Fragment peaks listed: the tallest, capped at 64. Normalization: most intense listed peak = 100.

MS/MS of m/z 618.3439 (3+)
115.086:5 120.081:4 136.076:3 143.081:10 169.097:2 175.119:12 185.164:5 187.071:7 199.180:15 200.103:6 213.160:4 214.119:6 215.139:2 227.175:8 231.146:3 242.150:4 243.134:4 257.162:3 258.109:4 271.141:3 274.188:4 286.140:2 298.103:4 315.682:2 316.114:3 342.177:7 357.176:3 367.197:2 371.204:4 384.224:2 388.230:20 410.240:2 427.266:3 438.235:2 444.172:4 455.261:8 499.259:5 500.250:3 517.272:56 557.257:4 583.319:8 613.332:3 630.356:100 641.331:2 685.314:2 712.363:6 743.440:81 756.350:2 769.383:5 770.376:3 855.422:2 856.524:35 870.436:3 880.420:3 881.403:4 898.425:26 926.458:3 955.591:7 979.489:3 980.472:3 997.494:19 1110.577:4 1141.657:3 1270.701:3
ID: AAAQLQEGEVLLLENVR
Match probability: 0.99
Modified residues: none; Monoisotopic mass: 1852.0054 Da; Precursor error: +2.4 ppm; Intensity explained: 94%; Backbone bonds with an ion: 15 of 16; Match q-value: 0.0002; Precursor neutral mass: 1852.010 Da; Order not fixed by the main ion series: none
Assigned peaks: y5+ at 630.356, y6+ at 743.440, y4+ at 517.272, y7+ at 856.524, b9+ at 898.425, y3+ at 388.230, b10+ at 997.494, LL-CO internal at 199.180, y1+ at 175.119, b2+ at 143.081, b5+ at 455.261, LL internal at 227.175, b6+ at 583.319, b4+ at 342.177, EG internal at 187.071, y8+ at 955.591, AQ internal at 200.103, b3+ at 214.119, b7+ at 712.363, a2+ at 115.086, y4-H2O+ at 499.259, VL-CO internal at 185.164, b8+ at 769.383, b9-NH3+ at 881.403, y2+ at 274.188, y3-NH3+ at 371.204, LE internal at 243.134, EGE-H2O internal at 298.103, QE internal at 258.109, b11+ at 1110.577, VL internal at 213.160, QL internal at 242.150, QEGE internal at 444.172, a5+ at 427.266, y2-NH3+ at 257.162, b10-H2O+ at 979.489, LEN internal at 357.176, AAQ internal at 271.141, b10-NH3+ at 980.472, b9-H2O+ at 880.420, y5-NH3+ at 613.332, y10+ at 1141.657, EGE internal at 316.114, y11+ at 1270.701, a9+ at 870.436, y4-NH3+ at 500.250, AAQL internal at 384.224, b5-NH3+ at 438.235, LE-CO internal at 215.139, GEV internal at 286.140, y5++ at 315.682

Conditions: The digesting enzyme was trypsin. Instrument = Orbitrap Exploris 480; fragmentation = HCD.